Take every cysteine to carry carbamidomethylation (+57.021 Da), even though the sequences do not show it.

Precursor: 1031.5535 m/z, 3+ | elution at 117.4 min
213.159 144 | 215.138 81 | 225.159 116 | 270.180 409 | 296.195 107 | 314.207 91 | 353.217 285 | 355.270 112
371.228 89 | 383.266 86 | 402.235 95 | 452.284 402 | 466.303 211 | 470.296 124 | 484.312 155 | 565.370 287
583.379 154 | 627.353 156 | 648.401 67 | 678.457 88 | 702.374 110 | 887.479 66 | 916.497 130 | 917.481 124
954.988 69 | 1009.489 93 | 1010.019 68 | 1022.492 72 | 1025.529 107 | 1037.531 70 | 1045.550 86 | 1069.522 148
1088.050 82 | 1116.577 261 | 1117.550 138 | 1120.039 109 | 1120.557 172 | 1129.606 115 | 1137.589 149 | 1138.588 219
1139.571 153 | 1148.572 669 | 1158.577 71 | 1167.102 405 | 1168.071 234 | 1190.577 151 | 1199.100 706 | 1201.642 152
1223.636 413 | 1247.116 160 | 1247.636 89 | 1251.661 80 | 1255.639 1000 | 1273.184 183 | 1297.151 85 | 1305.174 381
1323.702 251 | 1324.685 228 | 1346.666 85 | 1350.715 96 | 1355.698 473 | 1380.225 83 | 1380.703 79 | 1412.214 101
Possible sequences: {"IGVLTVLTGTTEEEIARDIAM[Oxidation]HVAAVNPR": "fairly high"}
Mods: oxidation on M21 | Molecular formula: C133H226N38O44S | Calculated mass: 3091.6336 Da | Error: +1.6 ppm | Bond coverage: 9 of 28 | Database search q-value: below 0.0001 | Protein's organism: Bacillus atrophaeus | Residues whose order the peaks leave open: I1-V3, T11-V23, A24-R29
Identified fragments:
213.159 144 = internal VL | 215.138 81 = internal LT | 225.159 116 = unknown | 270.180 409 = b3 | 296.195 107 = internal VLT-H2O | 314.207 91 = internal VLT | 353.217 285 = unknown | 355.270 112 = a4
371.228 89 = internal GVLT | 383.266 86 = b4 | 402.235 95 = unknown | 452.284 402 = unknown | 466.303 211 = b5-H2O | 470.296 124 = unknown | 484.312 155 = b5 | 565.370 287 = b6-H2O
583.379 154 = b6 | 627.353 156 = y6 | 648.401 67 = unknown | 678.457 88 = b7-H2O | 702.374 110 = unknown | 887.479 66 = unknown | 916.497 130 = unknown | 917.481 124 = unknown
954.988 69 = unknown | 1009.489 93 = unknown | 1010.019 68 = y18-H2O²⁺ | 1022.492 72 = unknown | 1025.529 107 = prec-H2O³⁺ | 1037.531 70 = y19-CH4SO²⁺ | 1045.550 86 = unknown | 1069.522 148 = y19²⁺
1088.050 82 = unknown | 1116.577 261 = y21-CH4SO²⁺ | 1117.550 138 = unknown | 1120.039 109 = y20²⁺ | 1120.557 172 = unknown | 1129.606 115 = unknown | 1137.589 149 = unknown | 1138.588 219 = unknown
1139.571 153 = y21-H2O²⁺ | 1148.572 669 = y21²⁺ | 1158.577 71 = unknown | 1167.102 405 = y22-CH4SO²⁺ | 1168.071 234 = unknown | 1190.577 151 = y22-NH3²⁺ | 1199.100 706 = y22²⁺ | 1201.642 152 = unknown
1223.636 413 = y23-CH4SO²⁺ | 1247.116 160 = y23-NH3²⁺ | 1247.636 89 = unknown | 1251.661 80 = unknown | 1255.639 1000 = y23²⁺ | 1273.184 183 = unknown | 1297.151 85 = unknown | 1305.174 381 = y24²⁺
1323.702 251 = y25-CH4SO²⁺ | 1324.685 228 = unknown | 1346.666 85 = y25-H2O²⁺ | 1350.715 96 = unknown | 1355.698 473 = y25²⁺ | 1380.225 83 = unknown | 1380.703 79 = unknown | 1412.214 101 = y26²⁺

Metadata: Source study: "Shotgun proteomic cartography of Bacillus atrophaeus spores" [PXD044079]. Sample origin: Bacillus atrophaeus ATCC 9372. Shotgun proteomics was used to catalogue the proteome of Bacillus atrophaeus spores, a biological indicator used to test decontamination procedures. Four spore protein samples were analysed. Enzymatic digestion was performed using trypsin. Tandem mass spectra were obtained on Q Exactive HF.